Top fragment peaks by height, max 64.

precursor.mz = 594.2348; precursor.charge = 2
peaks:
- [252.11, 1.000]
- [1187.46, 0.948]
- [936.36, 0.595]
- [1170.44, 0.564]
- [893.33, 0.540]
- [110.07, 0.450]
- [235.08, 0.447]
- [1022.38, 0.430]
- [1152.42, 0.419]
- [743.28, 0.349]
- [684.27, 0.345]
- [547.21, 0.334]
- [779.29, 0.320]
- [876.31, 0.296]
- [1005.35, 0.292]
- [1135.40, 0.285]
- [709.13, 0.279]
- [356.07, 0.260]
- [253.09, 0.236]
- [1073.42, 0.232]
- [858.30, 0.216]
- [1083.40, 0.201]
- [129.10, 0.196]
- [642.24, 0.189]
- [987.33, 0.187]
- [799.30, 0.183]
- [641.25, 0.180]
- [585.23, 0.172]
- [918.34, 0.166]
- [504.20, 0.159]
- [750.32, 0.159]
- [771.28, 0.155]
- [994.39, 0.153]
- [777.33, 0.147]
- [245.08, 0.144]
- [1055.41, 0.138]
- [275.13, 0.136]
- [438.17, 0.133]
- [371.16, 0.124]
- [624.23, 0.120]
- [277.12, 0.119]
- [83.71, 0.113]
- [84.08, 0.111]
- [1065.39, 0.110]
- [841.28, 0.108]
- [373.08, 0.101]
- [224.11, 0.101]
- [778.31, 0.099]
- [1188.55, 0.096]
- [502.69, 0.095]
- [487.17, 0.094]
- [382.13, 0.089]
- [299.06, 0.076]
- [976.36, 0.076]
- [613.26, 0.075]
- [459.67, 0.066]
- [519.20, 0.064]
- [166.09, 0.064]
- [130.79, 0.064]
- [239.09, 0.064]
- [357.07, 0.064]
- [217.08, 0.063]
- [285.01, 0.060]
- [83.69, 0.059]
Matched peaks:
mz,ion
110.07,imm. H
166.09,y1
217.08,int DE-28
224.11,a2
235.08,b2-17
245.08,int DE
252.11,b2
253.09,int HD
275.13,int HH
277.12,y2-18
371.16,b3-18
382.13,int HDE
438.17,b7-18^2
487.17,b4-17
502.69,b8-18^2
504.20,b4
519.20,int HHDE
547.21,y4
585.23,precursor-18^2
613.26,a5
624.23,b5-17
641.25,b5
684.27,y5
750.32,a6
778.31,b6
799.30,y6
876.31,b7-17
893.33,b7
918.34,y7-18
936.36,y7
994.39,a8
1005.35,b8-17
1022.38,b8
1055.41,y8-18
1073.42,y8
1187.46,precursor
Potential peptides:
  NHHDHHDEF [99%]
Modifications: none
Molecular formula: C50H62N18O17
Mass error: +0.9 ppm
Share of listed intensity explained: 65%
Bonds covered: 8 of 8
From protein: Protein BEX3 (BEX3, Q00994)
Location: 99-107
Taxon: Homo sapiens
Residues the ladder does not order: none

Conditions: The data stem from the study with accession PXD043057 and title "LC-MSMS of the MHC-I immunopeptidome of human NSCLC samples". This sample is of Homo sapiens origin. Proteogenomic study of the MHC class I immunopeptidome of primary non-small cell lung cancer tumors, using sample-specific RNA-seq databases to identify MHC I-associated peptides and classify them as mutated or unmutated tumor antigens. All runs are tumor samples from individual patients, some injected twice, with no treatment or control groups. Sample conditions: material: lung tumor tissue; clinical group: non-small cell lung carcinoma; extract: MHC class I immunoprecipitation (W6/32), eluted peptides. Measurement was carried out with no protease digestion. Instrument for these spectra: orbitrap.